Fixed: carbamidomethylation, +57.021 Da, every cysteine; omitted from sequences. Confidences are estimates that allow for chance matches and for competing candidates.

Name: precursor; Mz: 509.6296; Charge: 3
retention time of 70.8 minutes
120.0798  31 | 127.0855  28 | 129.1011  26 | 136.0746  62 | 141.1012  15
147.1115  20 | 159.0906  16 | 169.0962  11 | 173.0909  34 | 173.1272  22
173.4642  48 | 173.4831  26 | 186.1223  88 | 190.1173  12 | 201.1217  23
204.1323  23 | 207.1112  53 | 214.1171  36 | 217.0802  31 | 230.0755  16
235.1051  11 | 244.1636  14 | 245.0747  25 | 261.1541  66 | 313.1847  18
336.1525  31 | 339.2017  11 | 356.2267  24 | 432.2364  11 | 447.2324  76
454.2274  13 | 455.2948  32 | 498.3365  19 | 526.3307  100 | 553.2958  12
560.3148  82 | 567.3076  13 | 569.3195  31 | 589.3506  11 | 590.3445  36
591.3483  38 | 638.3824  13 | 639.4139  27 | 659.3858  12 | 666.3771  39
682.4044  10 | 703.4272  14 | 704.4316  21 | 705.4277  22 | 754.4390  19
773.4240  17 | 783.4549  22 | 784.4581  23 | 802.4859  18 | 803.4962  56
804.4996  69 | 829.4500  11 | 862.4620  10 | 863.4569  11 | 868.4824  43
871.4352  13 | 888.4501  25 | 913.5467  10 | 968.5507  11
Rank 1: KGGIVAIDNVLWGGK
Posterior probability: 99%
Monoisotopic mass: 1525.8617 Da | Mass error: +3.5 ppm | Share of listed intensity explained: 41% | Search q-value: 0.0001 | Neutral mass: 1525.867 Da
Explained peaks: 147.1115 is y1 | 204.1323 is y2 | 261.1541 is y3 | 447.2324 is y4 | 560.3148 is y5 | 659.3858 is y6 | 773.4240 is y7 | 888.4501 is y8 | 186.1223 is b2 | 356.2267 is b4 | 455.2948 is b5 | 526.3307 is b6 | 639.4139 is b7 | 754.4390 is b8 | 868.4824 is b9 | 129.1011 is y1-H2O | 169.0962 is b2-NH3 | 339.2017 is b4-NH3 | 498.3365 is a6 | 159.0906 is W immonium

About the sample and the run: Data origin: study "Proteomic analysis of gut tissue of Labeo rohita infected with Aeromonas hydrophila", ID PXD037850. Derived from Labeo rohita. The sample: material: intestine tissue; treatment: vehicle (PBS injection); time: 48 hours post infection. Protease for the digest: trypsin. The peptide ions were fragmented by HCD; the mass spectrometer was Orbitrap Fusion.